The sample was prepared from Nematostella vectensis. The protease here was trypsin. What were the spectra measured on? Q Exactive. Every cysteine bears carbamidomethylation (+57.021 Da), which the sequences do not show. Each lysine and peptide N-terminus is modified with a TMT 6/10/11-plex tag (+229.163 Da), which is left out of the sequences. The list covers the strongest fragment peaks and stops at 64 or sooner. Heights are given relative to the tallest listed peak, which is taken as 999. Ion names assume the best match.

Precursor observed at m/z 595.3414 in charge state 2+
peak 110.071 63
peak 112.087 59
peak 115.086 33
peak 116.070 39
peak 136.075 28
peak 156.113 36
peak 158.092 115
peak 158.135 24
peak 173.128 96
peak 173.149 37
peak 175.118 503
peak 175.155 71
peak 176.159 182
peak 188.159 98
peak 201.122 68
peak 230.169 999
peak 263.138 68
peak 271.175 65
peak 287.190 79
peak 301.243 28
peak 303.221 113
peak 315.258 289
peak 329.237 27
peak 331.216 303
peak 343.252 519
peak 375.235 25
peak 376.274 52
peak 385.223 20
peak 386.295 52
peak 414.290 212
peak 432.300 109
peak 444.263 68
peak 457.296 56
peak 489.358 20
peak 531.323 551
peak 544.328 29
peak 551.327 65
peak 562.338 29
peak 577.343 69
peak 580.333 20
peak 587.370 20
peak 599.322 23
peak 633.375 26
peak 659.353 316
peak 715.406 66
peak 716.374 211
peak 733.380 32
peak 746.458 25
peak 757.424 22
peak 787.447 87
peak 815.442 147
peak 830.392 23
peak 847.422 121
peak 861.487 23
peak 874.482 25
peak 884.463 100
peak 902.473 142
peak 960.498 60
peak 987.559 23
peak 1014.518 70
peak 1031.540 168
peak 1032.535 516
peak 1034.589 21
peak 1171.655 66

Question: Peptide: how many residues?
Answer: 9 amino acid residues.

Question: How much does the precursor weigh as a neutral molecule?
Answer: That works out to 1188.668 Da: (m/z − 1.00728) × 2.

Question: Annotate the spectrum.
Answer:
175.118,y1 +R
375.235,y3 +SL
531.323,y5 +GV
733.380,y7 +SD
847.422,y8 +N
343.252,b1 +L
457.296,b2 +N
544.328,b3 +S
659.353,b4 +D
716.374,b5 +G
815.442,b6 +V
902.473,b7 +S
158.092,y1-NH3
271.175,y2-NH3
830.392,y8-NH3
884.463,b7-H2O
315.258,a1
787.447,a6
874.482,a7
173.128,SL-CO internal
201.122,SL internal
112.087,immonium R-NH3
230.169,tag ion

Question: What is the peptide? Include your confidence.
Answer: {"LNSDGVSLR": "99%"}

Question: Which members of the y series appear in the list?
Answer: y1, y3, y5, y7 and y8.

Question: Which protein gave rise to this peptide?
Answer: Fascin (NEMVEDRAFT_v1g182068, A7RUD3), residues 29 to 37.

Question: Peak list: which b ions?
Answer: b1, b2, b3, b4, b5, b6 and b7.

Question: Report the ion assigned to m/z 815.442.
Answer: The identity of the m/z 815.442 peak is b6: the first 6 residues (LNSDGV), charge 1+.